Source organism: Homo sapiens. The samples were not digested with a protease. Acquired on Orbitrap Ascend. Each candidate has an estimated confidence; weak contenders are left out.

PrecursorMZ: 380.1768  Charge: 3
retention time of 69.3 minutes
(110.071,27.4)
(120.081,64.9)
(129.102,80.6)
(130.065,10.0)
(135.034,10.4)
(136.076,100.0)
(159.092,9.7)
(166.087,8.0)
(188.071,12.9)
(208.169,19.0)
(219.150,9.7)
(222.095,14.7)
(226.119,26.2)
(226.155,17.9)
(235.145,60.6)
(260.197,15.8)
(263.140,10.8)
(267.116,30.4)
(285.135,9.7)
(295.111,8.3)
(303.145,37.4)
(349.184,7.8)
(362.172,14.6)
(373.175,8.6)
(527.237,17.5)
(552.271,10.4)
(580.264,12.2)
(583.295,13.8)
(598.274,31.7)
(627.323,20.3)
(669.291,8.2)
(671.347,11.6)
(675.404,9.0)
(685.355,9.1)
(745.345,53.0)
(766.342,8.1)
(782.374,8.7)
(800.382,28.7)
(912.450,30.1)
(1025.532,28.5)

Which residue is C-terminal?
Phenylalanine (F)

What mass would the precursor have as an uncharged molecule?
1137.509 Da [(m/z − 1.00728) × 3].

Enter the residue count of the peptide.
It contains 9 residues.

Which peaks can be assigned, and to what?
110.071 = immonium H, 120.081 = immonium F, 136.076 = immonium Y, 166.087 = y1, 235.145 = int. YV-CO, 263.140 = int. YV, 267.116 = a2, 285.135 = y2-H2O, 295.111 = b2, 303.145 = y2, 373.175 = y6^2, 527.237 = y4, 580.264 = y5-H2O, 598.274 = y5, 745.345 = y6

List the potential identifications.
  MYVFASHHF, 99%